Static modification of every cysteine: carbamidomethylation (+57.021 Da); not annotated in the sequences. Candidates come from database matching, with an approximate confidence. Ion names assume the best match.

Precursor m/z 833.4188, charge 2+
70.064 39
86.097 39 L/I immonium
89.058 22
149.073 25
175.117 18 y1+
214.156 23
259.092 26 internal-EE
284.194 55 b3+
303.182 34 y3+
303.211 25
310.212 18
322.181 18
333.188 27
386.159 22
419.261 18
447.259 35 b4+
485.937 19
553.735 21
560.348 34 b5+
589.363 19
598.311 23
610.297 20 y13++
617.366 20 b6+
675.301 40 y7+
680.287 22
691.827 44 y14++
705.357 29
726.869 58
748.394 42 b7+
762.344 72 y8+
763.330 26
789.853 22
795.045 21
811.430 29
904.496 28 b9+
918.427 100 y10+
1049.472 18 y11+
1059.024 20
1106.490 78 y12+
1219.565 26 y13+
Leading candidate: GILYLGMGVSGGEEGAR
ID confidence: 0.50
Competing matches: GLLYLGMGVSGGEEGAR (prob. 0.50)
The sequence fits with Ile and with Leu.

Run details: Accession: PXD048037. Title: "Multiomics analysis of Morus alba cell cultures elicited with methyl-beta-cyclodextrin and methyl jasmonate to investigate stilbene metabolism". This one is from Morus alba. Recorded for this sample: material: suspension culture cells; extract: total protein, phenol extraction, tryptic digest. Proteins were digested with trypsin. Measured on 6550 iFunnel Q-TOF LC/MS (CID).